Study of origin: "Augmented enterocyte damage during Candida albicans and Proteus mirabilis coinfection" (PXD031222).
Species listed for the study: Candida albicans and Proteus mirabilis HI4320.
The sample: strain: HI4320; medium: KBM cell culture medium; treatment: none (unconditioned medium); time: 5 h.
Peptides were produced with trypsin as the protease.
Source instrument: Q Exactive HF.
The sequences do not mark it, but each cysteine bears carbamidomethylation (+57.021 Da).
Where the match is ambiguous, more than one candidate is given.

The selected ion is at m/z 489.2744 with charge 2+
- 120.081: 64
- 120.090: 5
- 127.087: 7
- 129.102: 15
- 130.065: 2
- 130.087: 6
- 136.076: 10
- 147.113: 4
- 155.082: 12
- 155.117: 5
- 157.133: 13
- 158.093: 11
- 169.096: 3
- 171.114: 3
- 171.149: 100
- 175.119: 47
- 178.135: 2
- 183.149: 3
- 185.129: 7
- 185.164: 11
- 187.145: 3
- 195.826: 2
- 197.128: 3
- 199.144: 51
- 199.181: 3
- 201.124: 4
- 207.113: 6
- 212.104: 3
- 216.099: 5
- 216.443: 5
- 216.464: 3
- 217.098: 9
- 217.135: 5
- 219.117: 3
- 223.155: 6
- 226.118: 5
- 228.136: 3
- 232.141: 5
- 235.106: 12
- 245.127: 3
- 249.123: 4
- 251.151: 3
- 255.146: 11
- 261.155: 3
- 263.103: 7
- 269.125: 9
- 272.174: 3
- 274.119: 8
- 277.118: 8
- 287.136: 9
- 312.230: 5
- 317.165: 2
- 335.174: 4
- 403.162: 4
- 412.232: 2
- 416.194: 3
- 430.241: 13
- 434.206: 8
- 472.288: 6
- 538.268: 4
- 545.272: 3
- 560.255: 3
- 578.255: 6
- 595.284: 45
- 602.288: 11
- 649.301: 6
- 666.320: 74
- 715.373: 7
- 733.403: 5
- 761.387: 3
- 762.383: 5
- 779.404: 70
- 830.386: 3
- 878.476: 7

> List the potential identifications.
VVIAGSFER, probability 99%

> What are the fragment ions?
m/z 175.119: y1
m/z 538.268: y4
m/z 595.284: y5
m/z 666.320: y6
m/z 779.404: y7
m/z 878.476: y8
m/z 199.144: b2
m/z 312.230: b3
m/z 158.093: y1-NH3
m/z 287.136: y2-NH3
m/z 434.206: y3-NH3
m/z 578.255: y5-NH3
m/z 762.383: y7-NH3
m/z 171.149: a2
m/z 157.133: IA-CO internal
m/z 185.129: IA internal
m/z 207.113: SF-CO internal
m/z 216.099: AGS internal
m/z 217.098: SF-H2O internal
m/z 235.106: SF internal
m/z 249.123: FE-CO internal
m/z 277.118: FE internal
m/z 120.081: immonium F